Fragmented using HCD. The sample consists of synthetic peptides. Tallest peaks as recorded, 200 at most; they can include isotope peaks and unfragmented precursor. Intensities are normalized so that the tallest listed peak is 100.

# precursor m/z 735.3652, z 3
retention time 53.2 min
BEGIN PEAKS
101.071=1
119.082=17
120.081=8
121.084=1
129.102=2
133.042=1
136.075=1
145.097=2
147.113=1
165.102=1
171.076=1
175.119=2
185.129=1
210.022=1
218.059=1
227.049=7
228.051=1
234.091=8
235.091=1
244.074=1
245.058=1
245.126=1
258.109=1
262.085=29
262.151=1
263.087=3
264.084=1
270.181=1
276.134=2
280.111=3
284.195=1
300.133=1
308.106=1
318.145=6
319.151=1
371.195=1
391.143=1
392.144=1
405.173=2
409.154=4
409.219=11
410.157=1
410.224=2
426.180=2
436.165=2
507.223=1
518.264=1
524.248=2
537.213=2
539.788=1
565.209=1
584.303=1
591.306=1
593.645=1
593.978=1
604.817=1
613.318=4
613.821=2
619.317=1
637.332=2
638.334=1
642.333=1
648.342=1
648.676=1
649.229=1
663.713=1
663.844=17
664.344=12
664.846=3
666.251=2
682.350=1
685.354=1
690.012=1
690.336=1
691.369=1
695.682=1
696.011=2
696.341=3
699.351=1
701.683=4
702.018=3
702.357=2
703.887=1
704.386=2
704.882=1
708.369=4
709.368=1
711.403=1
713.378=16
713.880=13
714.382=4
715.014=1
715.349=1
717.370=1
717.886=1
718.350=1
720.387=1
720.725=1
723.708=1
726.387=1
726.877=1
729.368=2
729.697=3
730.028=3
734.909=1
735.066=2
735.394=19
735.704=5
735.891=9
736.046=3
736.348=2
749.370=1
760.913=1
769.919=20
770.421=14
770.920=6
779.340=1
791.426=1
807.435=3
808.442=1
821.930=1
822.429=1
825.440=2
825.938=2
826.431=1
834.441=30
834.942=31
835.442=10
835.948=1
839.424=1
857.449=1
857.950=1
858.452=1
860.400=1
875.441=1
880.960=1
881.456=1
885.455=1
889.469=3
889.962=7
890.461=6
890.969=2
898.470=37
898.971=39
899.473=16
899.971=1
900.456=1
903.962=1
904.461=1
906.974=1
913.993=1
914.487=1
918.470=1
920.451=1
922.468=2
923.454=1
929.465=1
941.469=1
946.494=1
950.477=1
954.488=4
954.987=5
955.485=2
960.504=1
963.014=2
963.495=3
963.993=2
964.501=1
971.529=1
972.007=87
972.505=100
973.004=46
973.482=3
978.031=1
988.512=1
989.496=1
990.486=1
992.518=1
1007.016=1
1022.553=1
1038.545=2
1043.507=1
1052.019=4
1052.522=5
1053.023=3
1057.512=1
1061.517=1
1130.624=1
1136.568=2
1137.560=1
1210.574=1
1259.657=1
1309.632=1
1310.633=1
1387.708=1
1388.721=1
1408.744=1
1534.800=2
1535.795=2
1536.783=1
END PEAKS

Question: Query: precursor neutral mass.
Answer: Mass (neutral) 2203.074 Da, computed as (m/z − 1.00728) × 3.

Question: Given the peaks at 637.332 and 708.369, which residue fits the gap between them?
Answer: Measured gap 71.037 versus residue mass 71.037: a match to alanine (A).

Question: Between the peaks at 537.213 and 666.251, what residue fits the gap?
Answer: Difference 129.038, in line with glutamate (E) (residue mass 129.043).

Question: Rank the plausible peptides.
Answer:
1. TC(cam)FQELVTFRDVAIDFSR - 99%

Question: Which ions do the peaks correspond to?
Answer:
  101.07 Imm-Q
  120.08 Imm-F
  121.08 Imm-F+i
  133.04 Imm-C(cam)
  175.12 y1
  185.13 int AI
  234.09 a2
  235.09 a2+i
  244.07 b2-H2O
  245.13 y2-NH3
  258.11 int QE
  262.09 b2
  262.15 y2
  263.09 b2+i
  276.13 int FQ
  280.11 int C(cam)F-CO
  284.20 int VAI
  308.11 int C(cam)F
  371.20 int QEL
  391.14 b3-H2O
  409.15 b3
  409.22 y3
  410.16 b3+i
  410.22 y3+i
  436.17 int C(cam)FQ
  507.22 y4-NH3
  518.26 int FQEL
  524.25 y4
  537.21 b4
  539.79 y9(2+)
  565.21 int C(cam)FQE
  613.32 y10(2+)
  613.82 y10(2+)+i
  619.32 y5-H2O
  637.33 y5
  638.33 y5+i
  648.34 y16(3+)
  648.68 y16(3+)+i
  649.23 b5-NH3
  663.84 y11(2+)
  664.34 y11(2+)+i
  664.85 y11(2+)+2i
  666.25 b5
  701.68 y17(3+)
  702.02 y17(3+)+i
  702.36 y17(3+)+2i
  708.37 y6
  709.37 y6+i
  713.38 y12(2+)
  713.88 y12(2+)+i
  714.38 y12(2+)+2i
  729.37 precursor-H2O(3+)
  729.70 precursor-H2O(3+)+i
  730.03 precursor-H2O(3+)+2i
  760.91 y13-H2O(2+)
  769.92 y13(2+)
  770.42 y13(2+)+i
  770.92 y13(2+)+2i
  779.34 b6
  807.44 y7
  808.44 y7+i
  825.44 y14-H2O(2+)
  825.94 y14-H2O(2+)+i
  834.44 y14(2+)
  834.94 y14(2+)+i
  835.44 y14(2+)+2i
  835.95 y14(2+)+3i
  860.40 b7-H2O
  889.47 y15-H2O(2+)
  889.96 y15-NH3(2+)
  890.46 y15-NH3(2+)+i
  890.97 y15-NH3(2+)+2i
  898.47 y15(2+)
  898.97 y15(2+)+i
  899.47 y15(2+)+2i
  899.97 y15(2+)+3i
  922.47 y8
  963.50 y16-NH3(2+)
  963.99 y16-NH3(2+)+i
  964.50 y16-NH3(2+)+2i
  972.01 y16(2+)
  972.51 y16(2+)+i
  973.00 y16(2+)+2i
  1043.51 y17-NH3(2+)
  1052.02 y17(2+)
  1052.52 y17(2+)+i
  1053.02 y17(2+)+2i